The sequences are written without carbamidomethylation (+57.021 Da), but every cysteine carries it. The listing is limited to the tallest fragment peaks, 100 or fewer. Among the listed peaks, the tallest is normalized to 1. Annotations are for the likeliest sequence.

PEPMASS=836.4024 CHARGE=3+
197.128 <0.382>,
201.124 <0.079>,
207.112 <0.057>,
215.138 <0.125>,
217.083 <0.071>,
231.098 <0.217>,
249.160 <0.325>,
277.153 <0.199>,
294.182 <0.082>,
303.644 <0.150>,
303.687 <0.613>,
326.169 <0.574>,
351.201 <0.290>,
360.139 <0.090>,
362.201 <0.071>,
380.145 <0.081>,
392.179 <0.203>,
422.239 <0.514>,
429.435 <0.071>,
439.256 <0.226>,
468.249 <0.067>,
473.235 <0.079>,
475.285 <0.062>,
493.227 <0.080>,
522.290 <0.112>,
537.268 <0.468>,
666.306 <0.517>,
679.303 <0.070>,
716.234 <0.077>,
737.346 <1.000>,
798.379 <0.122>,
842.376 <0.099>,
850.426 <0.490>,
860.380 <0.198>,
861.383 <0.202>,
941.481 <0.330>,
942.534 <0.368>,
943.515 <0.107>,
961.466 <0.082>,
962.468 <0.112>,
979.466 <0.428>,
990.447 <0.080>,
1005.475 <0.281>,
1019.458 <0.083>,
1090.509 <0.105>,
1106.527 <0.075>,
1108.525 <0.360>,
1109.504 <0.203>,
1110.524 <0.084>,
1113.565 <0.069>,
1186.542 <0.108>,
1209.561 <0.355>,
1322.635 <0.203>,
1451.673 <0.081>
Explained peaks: {"y(2)": 294.182, "y(3)": 351.201, "y(4)": 422.239, "y(5)": 537.268, "y(6)": 666.306, "y(7)": 737.346, "y(8)": 850.426, "y(9)": 979.466, "y(10)": 1108.525, "y(11)": 1209.561, "y(12)": 1322.635, "y(13)": 1451.673, "b(2)": 277.153, "b(3)": 392.179, "b(4)": 493.227, "b(7)": 860.380, "y(9)-18": 961.466, "y(10)-18": 1090.509, "b(7)-18": 842.376, "a(2)": 249.160, "int. PV": 197.128, "int. LT": 215.138, "int. DT": 217.083, "int. TE": 231.098, "int. PVE": 326.169, "int. TEE": 360.139, "int. YDT": 380.145, "int. PVEL": 439.256, "int. FPVE": 473.235, "b(7) isotope": 861.383}
Leading candidate: LYDTYGFPVELTEELAEDAGFK (secure, 99%)
Mods: none | Elemental formula: C116H167N23O39 | Precursor mass error: +2.5 ppm | Matched intensity: 70% | Cleavages seen: 16 of 21 | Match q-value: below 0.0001 | Protein match: Alanine--tRNA ligase (alaS, Q8CWY0) | Location: 397-418 | Protein's organism: Streptococcus mutans | Precursor neutral mass: 2506.185 Da

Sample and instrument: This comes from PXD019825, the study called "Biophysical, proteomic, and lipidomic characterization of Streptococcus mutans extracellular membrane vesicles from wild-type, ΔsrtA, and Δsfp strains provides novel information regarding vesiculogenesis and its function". Sample: Streptococcus mutans serotype C. The sample: material: cytoplasmic membrane; medium: Terleckyj defined medium; genotype: wild type. Digestion was done with trypsin. What were the spectra measured on? Q Exactive HF.